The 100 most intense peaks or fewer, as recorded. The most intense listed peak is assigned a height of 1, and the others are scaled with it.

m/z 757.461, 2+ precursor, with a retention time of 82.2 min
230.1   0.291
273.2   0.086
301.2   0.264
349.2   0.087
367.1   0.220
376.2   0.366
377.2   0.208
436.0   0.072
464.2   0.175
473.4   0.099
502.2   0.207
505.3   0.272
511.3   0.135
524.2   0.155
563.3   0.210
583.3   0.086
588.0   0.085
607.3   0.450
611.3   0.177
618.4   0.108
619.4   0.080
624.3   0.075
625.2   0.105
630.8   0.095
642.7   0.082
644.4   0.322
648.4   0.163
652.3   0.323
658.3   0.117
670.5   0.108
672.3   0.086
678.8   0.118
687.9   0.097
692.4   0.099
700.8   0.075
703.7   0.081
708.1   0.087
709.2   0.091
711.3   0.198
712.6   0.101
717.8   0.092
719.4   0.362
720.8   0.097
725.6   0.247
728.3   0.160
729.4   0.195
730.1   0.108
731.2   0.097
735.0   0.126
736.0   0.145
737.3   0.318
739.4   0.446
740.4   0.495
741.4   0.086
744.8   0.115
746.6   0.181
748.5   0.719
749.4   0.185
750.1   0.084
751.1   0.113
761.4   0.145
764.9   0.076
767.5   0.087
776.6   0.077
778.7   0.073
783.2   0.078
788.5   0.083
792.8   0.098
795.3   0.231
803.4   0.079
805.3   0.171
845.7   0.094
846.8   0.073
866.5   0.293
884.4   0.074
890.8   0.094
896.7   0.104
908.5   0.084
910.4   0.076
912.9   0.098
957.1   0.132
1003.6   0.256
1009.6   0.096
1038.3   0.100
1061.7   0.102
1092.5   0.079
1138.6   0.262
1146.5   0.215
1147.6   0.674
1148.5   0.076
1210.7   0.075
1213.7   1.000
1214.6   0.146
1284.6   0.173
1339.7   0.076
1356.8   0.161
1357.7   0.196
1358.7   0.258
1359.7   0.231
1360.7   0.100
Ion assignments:
  1213.7 y8
  748.5 precursor-18^2
  607.3 y8^2
  376.2 y1
  719.4 y4
  866.5 y5
  505.3 y2
  301.2 b1
  1138.6 b8
  1003.6 y6
  502.2 y6^2
  648.4 b4
  1214.6 y8 iso1
  511.3 b3
  618.4 y3
  1009.6 b7
  273.2 a1
Candidate: [+229.1629]-APIHFTIEK[+229.1629] (confidence 0.99)
Formula: C66[13C]8H118N14[15N]2O17; Calculated monoisotopic mass: 1512.9070 Da; Intensity explained: 30%; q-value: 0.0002; Protein match: Platelet endothelial cell adhesion molecule (PECAM1, P16284); Protein positions: 159-167; Observed mass: 1512.907 Da; Order not shown by the fragments: P2-I3

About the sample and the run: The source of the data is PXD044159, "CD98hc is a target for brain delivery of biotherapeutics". Organism of origin: Homo sapiens. enzyme=trypsin. Tandem mass spectra were obtained on Orbitrap Fusion by means of CID fragmentation. Fragment m/z values are accurate only to about 0.5.